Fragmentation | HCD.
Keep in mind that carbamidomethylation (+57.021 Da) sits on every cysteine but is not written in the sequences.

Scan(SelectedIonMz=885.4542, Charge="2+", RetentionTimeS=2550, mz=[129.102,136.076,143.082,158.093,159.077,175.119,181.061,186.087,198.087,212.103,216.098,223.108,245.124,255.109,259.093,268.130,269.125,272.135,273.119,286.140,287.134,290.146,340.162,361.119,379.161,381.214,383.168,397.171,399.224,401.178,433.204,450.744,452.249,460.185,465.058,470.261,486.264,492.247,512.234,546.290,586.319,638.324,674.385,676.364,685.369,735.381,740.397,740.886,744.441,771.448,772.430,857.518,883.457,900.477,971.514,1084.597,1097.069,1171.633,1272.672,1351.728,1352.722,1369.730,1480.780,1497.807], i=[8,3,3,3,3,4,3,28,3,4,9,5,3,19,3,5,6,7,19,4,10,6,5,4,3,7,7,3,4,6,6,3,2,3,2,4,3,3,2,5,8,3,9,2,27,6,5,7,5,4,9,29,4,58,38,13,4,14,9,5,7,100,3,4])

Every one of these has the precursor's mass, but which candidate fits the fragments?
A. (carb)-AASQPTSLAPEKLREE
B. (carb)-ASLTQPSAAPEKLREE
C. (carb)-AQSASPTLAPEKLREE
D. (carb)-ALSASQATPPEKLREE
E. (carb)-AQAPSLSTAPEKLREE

Which one? A, (carb)-AASQPTSLAPEKLREE. Looking at matched b and y ions, we get 15 for A, 6 for B, 10 for C, 4 for D and 7 for E.

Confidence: 0.99
Interpreted peaks: y3 +REE 433.20 | y4 +L 546.29 | y5 +K 674.39 | y7 +PE 900.48 | y8 +A 971.51 | y8 2+ 486.26 | y9 +L 1084.60 | y10 +S 1171.63 | y10 2+ 586.32 | y11 +T 1272.67 | y12 +P 1369.73 | y12 2+ 685.37 | b2 +(carb)-AA 186.09 | b3 +S 273.12 | b4 +Q 401.18 | y2-H2O 259.09 | y7-NH3 883.46 | y12-H2O 1351.73 | y12-H2O 2+ 676.36 | y13-H2O 2+ 740.40 | y13-NH3 2+ 740.89 | b3-H2O 255.11 | b4-H2O 383.17 | a2 158.09 | a3 245.12 | int AS 159.08 | int SQ-H2O 198.09 | int SQ 216.10 | int PTS-H2O 268.13 | int ASQ-H2O 269.13 | int PTS 286.14 | int ASQ 287.13 | int PTSL 399.22 | int PTSLA 470.26 | y12-H2O M+1 1352.72